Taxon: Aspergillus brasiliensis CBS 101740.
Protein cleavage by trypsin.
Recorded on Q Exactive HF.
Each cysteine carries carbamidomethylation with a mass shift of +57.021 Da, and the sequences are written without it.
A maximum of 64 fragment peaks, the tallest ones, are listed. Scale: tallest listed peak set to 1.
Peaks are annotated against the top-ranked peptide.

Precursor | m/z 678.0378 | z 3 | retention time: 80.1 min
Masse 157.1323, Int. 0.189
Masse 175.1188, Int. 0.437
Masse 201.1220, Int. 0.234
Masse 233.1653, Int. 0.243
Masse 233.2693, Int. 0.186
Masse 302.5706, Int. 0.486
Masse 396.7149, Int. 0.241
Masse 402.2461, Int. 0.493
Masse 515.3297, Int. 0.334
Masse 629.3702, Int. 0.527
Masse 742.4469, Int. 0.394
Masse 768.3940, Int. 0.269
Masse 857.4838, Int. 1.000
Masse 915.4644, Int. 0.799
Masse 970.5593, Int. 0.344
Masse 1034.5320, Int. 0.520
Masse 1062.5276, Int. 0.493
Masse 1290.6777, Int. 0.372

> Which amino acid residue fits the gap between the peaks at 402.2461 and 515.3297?
A residue mass of 113.0841, that of leucine or isoleucine (L/I), matches the observed gap of 113.0836.

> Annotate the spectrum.
175.1188 y1 +R | 402.2461 y4 +GGL | 515.3297 y5 +L | 629.3702 y6 +N | 742.4469 y7 +L | 857.4838 y8 +D | 970.5593 y9 +I | 768.3940 b7 | 915.4644 b8 +F | 1062.5276 b9 +F | 157.1323 a2 | 1034.5320 a9

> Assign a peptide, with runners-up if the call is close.
ALQRPDSFFIDLNLGGLR
Est. probability: 0.99

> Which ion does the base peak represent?
Peak m/z 857.4838 -> y8: the last 8 residues (DLNLGGLR), charge 1+.

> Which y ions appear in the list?
y1, y4, y5, y6, y7, y8 and y9.

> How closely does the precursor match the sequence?
Expected m/z 678.0373; deviation +0.7 ppm.